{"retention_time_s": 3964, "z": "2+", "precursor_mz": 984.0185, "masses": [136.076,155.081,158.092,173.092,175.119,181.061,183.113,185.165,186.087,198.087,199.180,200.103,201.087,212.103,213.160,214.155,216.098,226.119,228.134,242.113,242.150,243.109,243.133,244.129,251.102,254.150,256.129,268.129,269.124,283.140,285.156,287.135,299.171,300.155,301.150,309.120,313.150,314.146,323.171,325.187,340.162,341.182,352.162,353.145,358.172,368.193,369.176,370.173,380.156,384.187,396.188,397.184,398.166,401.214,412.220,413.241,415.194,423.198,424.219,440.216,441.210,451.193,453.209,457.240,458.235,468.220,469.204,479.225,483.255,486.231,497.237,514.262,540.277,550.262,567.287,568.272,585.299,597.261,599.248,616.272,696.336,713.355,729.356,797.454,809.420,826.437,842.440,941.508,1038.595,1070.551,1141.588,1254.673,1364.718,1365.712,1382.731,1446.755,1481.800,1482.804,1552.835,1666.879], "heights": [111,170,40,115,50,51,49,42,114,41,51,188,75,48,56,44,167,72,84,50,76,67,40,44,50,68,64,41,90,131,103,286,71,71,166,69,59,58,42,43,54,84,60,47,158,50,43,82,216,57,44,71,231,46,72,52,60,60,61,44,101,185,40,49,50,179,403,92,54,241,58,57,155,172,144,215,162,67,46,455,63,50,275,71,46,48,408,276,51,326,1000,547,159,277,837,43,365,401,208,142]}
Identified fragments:
| m/z | ion |
|---|---|
| 1141.588 | y9 |
| 1382.731 | y11 |
| 1254.673 | y10 |
| 616.272 | y4 |
| 842.440 | y6 |
| 469.204 | b6-NH3 |
| 1482.804 | y12 iso1 |
| 1481.800 | y12 |
| 1070.551 | y8 |
| 287.135 | internal ATN |
| 1365.712 | y11-NH3 |
| 941.508 | y7 |
| 729.356 | y5 |
| 486.231 | b6 |
| 398.166 | b5-NH3 |
| 568.272 | b7-NH3 |
| 1552.835 | y13 |
| 200.103 | b3 |
| 468.220 | b6-H2O |
| 155.081 | internal AT-H2O |
| 216.098 | internal TN |
| 301.150 | b4 |
| 585.299 | b7 |
| 1364.718 | y11-H2O |
| 358.172 | internal AATN |
| 567.287 | b7-H2O |
| 1666.879 | y14 |
| 283.140 | b4-H2O |
| 173.092 | internal AT |
| 186.087 | internal NA |
| 136.076 | immonium Y |
| 285.156 | internal NAV |
| 269.124 | internal ATN-H2O |
| 228.134 | internal VQ |
| 242.150 | internal QI |
| 201.087 | internal AE |
| 226.119 | internal AAT-H2O |
| 397.184 | b5-H2O |
| 299.171 | internal AVQ |
| 300.155 | internal AEV |
| 696.336 | b8-NH3 |
| 415.194 | b5 |
| 213.160 | internal VL |
| 413.241 | internal IAEV |
| 713.355 | b8 |
| 458.235 | a6 |
| 826.437 | b9 |
| 809.420 | b9-NH3 |
| 599.248 | y4-NH3 |
| 244.129 | internal AAT |
| 214.155 | internal QI-CO |
| 185.165 | internal VL-CO |
| 198.087 | internal TN-H2O |
| 158.092 | internal NA-CO |
Proposed peptide: GAATNAVQIAEVLIRDYY
Est. probability: 0.99
Could also be: none close
Mods: none | Calculated monoisotopic mass: 1966.0160 Da | Error: +3.3 ppm | Matched intensity: 77% | Bond coverage: 12 of 17 | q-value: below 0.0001 | Species: Aliivibrio salmonicida | Precursor neutral mass: 1966.022 Da | Stretches of unproven order: G1-A3, R15-Y18

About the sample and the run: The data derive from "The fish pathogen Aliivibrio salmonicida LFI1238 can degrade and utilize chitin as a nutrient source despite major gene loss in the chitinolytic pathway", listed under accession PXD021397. The sample material stems from Aliivibrio salmonicida LFI1238. The sample: strain: LFI1238; medium: minimal medium with 1% beta-chitin as sole carbon source; time: mid-exponential phase. Cleaved with trypsin. Measured on Q Exactive (HCD).